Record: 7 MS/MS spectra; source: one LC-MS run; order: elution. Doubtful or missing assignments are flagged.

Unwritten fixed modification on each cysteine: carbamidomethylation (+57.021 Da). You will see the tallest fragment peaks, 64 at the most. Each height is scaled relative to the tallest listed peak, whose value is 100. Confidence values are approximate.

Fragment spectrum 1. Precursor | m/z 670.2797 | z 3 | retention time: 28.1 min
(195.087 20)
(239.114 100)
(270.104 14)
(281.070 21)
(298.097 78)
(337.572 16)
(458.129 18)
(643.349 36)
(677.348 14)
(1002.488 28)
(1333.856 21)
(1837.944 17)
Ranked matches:
  CHCGEPEHEETPENRK	very likely, 90%
Fragment assignments: 643.349 y5, 1002.488 y8, 298.097 b2, 458.129 b3, 270.104 a2

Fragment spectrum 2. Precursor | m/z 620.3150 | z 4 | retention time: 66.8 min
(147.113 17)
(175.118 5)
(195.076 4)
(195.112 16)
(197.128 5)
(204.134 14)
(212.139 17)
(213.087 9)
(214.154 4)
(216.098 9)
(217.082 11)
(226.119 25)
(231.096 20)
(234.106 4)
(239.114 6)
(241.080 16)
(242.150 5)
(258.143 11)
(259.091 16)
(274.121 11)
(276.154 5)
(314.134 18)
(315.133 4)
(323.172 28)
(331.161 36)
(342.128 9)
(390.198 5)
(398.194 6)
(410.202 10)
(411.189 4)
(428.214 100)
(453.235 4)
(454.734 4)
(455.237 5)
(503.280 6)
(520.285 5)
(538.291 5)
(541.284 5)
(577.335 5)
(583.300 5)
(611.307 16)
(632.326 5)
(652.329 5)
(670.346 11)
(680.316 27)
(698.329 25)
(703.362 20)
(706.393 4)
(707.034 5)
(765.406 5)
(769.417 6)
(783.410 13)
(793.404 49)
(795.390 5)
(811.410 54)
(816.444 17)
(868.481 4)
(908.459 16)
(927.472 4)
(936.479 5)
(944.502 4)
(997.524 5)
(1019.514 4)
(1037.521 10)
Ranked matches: no confident match

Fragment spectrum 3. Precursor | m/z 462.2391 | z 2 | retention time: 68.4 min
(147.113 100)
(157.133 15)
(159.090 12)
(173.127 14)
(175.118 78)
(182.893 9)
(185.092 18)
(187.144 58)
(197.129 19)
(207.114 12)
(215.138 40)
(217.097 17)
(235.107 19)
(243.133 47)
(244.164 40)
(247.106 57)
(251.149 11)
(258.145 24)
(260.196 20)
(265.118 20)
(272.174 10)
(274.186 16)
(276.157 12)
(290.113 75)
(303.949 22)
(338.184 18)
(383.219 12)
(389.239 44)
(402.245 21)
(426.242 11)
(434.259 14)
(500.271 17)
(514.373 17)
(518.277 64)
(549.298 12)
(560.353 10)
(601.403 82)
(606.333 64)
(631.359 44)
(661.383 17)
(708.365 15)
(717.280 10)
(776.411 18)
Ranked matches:
  EYLELEK	likely, 70%
  EIYELEK	long shot, 20%
Fragment assignments for the first candidate: 147.113 y1, 276.157 y2, 389.239 y3, 518.277 y4, 631.359 y5, 258.145 y2-H2O, 500.271 y4-H2O, 776.411 y6-H2O, 265.118 a2

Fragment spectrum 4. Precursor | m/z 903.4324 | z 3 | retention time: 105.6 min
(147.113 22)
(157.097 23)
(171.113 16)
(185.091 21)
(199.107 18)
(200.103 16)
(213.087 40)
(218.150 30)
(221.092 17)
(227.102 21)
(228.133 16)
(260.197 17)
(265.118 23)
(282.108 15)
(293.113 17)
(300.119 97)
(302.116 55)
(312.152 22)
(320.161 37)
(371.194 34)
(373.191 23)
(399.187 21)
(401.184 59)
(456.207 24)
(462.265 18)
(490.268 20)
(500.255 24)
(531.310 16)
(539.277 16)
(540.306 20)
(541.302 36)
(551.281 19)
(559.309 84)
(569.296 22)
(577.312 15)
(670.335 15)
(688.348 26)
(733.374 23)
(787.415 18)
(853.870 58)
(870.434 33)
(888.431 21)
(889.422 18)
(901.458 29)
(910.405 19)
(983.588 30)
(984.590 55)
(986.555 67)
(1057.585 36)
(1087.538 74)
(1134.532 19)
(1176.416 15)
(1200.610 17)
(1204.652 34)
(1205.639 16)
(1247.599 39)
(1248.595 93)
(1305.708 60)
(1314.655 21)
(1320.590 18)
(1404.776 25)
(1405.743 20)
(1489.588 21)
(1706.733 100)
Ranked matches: unknown

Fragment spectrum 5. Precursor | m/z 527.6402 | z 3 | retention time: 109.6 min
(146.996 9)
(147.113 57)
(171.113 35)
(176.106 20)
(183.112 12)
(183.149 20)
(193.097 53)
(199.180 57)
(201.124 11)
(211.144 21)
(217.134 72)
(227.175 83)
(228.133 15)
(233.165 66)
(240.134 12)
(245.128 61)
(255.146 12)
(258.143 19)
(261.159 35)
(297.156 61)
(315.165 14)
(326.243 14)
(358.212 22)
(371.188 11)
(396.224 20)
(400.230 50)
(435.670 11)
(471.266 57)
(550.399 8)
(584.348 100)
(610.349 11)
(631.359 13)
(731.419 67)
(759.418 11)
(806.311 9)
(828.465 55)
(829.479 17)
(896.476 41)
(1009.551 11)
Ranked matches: no reliable match

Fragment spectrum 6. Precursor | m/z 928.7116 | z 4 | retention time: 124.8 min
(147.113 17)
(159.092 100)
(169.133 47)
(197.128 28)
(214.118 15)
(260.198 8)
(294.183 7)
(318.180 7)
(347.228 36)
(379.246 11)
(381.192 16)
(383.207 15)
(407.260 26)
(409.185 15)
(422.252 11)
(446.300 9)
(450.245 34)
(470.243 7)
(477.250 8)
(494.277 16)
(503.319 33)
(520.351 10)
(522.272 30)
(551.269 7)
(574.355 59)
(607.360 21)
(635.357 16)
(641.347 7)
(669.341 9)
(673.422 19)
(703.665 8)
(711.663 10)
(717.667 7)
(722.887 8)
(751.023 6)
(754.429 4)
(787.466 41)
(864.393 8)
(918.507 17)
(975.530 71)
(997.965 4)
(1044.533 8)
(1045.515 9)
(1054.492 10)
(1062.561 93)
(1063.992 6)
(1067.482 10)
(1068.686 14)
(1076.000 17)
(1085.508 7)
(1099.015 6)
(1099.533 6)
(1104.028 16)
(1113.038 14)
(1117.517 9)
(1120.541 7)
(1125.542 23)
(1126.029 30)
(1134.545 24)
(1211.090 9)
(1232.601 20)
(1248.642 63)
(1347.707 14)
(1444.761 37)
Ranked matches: unassigned

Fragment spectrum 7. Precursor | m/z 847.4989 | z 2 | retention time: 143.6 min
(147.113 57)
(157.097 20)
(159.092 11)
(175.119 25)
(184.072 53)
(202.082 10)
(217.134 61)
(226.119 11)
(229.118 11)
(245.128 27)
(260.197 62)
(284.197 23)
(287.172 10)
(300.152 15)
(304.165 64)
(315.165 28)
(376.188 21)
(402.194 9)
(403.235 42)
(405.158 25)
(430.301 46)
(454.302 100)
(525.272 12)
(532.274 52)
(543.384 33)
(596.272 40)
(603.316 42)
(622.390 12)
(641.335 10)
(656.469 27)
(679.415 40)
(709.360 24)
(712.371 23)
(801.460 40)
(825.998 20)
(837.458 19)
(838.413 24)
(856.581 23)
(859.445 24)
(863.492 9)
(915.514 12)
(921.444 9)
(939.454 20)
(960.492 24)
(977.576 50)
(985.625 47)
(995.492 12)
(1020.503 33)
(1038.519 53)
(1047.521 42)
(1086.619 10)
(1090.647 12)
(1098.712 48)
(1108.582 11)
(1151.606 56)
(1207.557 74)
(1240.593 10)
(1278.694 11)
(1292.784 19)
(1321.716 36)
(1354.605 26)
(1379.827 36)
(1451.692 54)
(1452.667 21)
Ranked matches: no confident match

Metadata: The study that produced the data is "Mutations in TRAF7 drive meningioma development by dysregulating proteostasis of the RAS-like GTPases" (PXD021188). The analysed material came from Homo sapiens. Sample conditions: material: primary meningeal cells; extract: tryptic digest, total proteome. The peptides result from digestion with trypsin. The experiment used Q Exactive HF as its mass spectrometer.